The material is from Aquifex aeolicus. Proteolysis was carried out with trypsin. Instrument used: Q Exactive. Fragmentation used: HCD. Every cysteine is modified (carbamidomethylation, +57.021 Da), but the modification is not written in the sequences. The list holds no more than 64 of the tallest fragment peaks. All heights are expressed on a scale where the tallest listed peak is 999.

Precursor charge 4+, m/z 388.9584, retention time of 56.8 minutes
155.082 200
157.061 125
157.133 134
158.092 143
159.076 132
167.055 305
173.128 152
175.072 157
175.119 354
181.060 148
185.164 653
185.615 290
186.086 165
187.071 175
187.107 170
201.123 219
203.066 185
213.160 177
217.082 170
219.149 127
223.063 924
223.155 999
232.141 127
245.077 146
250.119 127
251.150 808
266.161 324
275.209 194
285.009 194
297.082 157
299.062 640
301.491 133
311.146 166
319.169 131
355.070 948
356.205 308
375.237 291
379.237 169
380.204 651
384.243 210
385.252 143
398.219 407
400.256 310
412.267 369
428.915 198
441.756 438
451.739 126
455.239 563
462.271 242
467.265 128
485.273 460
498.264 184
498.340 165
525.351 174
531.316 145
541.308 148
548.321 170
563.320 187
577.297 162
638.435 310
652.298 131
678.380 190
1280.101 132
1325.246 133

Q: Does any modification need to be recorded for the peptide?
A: None to report.

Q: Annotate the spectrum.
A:
y2: 275.209
y3: 412.267
y4: 525.351
y5: 638.435
y6 2+: 384.243
y7 2+: 441.756
y8 2+: 485.273
b2: 251.150
b3: 398.219
b4: 455.239
y6-H2O 2+: 375.237
b3-H2O: 380.204
a2: 223.155

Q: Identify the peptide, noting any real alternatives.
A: HIFGESDELIHKK [0.99]

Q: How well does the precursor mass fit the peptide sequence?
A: The calculated m/z comes out at 388.9584, for an error of 0.0 ppm.

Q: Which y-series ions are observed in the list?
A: y2, y3, y4, y5, y6, y7 and y8.